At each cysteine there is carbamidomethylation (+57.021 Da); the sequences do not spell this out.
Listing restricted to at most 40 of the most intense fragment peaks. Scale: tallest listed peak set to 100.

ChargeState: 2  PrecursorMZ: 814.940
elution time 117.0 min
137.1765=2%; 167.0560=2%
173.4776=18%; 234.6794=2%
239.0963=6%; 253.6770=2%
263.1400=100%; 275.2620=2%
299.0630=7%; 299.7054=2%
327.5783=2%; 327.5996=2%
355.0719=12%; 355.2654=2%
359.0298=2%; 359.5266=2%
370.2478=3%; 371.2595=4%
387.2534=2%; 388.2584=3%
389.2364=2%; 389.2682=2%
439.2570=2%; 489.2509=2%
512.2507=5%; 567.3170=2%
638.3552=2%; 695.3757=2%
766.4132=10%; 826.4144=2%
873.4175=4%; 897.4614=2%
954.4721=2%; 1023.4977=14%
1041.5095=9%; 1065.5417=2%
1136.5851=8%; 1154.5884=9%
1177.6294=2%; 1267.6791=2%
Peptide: APILDGAQMGSLLVPF
Certainty: very high
Runners-up: -
Molecular formula: C75H121N17O21S; Intensity explained: 62%; Cleavages seen: 9 of 15; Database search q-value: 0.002; Protein: Sulfite reductase, dissimilatory-type subunit alpha (dsvA, P45574); Position in protein: 333-348; Organism: Nitratidesulfovibrio vulgaris; Precursor neutral mass: 1627.865 Da; Cleavage: one end was not made by the enzyme
Identified fragments:
263.1400	y2
439.2570	PILD internal
567.3170	b6
638.3552	b7
766.4132	b8
897.4614	b9
954.4721	b10
1023.4977	b11-H2O
1041.5095	b11
1136.5851	b12-H2O
1154.5884	b12
1267.6791	b13

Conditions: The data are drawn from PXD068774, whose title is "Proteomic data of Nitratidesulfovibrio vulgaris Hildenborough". Organism(s): Nitratidesulfovibrio vulgaris str. Hildenborough. Recorded for this sample: strain: Hildenborough DSM 644; material: whole cell pellet; treatment: no sulfamethoxazole; dose: 0 µM; medium: hydrogen, acetate, sulfate; time: day 31, late stationary phase; extract: tryptic digest of crude extract. Peptides were generated by digestion with trypsin. Fragment spectra were generated by HCD and measured on Orbitrap Fusion.